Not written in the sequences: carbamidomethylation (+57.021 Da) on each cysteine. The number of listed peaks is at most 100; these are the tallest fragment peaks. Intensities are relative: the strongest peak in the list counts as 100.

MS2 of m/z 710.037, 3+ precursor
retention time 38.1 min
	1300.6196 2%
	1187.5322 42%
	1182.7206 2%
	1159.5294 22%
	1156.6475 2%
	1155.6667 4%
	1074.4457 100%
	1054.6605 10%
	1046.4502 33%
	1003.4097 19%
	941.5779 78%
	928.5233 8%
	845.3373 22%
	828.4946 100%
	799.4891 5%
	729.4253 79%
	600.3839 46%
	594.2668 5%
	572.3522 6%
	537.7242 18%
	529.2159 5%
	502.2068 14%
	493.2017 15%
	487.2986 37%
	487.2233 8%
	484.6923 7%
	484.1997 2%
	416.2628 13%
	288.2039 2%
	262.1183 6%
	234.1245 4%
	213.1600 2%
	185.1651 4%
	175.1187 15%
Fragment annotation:
175.12,y1 +R
288.20,y2 +L
416.26,y3 +Q
487.30,y4 +A
600.38,y5 +I
729.43,y6 +E
828.49,y7 +V
941.58,y8 +I
1054.66,y9 +I
1182.72,y11 +GA
487.22,b5
845.34,b8 +END
1003.41,b10 +TG
502.21,b10 2+
1074.45,b11 +A
537.72,b11 2+
1187.53,b12 +I
594.27,b12 2+
1300.62,b13 +I
493.20,b10-H2O 2+
529.22,b11-NH3 2+
1046.45,a11
1159.53,a12
185.17,internal IV-CO
213.16,internal IV
Peptide candidates:
  TGRGDENDTGAIIVEIAQLR	0.99
Mods: none
Calculated monoisotopic mass: 2127.0920 Da
Explained intensity: 94%
Backbone bonds with an ion: 13 of 19
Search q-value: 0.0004
Protein match: oligopeptidase A (LMXM_02_0740, E9AJN6)
Organism: Leishmania mexicana
Residues whose order the peaks leave open: T1-D5, E6-D8

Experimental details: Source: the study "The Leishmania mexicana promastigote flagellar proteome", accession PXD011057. Source species: Leishmania mexicana MHOM/GT/2001/U1103. Calcium shock and shearing, sucrose gradient centrifugation, 1% octylglucoside soluble/insoluble split; SDS-PAGE lanes cut into eight gel slices, TCEP/iodoacetamide, PNGase F deglycosylation, trypsin digestion, C18 desalting; Ultimate 3000 RSLCnano coupled to Q Exactive Orbitrap. Conditions of this sample: run type: fraction series; time: promastigote stage; material: deflagellated cell bodies; extract: detergent-soluble (1% octylglucoside supernatant); fraction: gel slice 3. For digestion, trypsin was used. Instrument | Q Exactive.